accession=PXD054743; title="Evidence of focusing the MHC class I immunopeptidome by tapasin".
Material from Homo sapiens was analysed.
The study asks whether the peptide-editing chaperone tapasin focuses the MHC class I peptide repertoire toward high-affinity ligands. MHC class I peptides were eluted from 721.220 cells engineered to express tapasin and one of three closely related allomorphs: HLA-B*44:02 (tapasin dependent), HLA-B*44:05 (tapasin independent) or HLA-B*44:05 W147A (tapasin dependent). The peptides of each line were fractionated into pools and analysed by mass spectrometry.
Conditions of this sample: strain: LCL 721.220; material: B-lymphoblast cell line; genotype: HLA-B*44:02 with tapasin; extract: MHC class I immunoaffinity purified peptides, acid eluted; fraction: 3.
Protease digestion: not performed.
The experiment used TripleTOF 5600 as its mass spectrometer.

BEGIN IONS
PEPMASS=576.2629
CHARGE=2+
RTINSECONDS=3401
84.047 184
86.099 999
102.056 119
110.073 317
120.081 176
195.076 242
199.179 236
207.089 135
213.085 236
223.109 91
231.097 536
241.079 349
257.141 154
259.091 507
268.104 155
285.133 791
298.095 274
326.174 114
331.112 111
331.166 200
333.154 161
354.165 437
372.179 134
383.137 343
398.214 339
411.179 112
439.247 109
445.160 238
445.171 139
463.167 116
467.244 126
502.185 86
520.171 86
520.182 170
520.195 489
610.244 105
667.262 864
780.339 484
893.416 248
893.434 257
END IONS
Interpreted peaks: 86.099 immonium L/I | 102.056 a1 | 231.097 a2 | 241.079 b2-H2O | 259.091 b2 | 354.165 b3-H2O | 372.179 b3 | 780.339 y6 | 893.434 y7
Best hit: EEIGNM[Oxidation]WRT (prob. 55%)
Precursor neutral mass: 1150.511 Da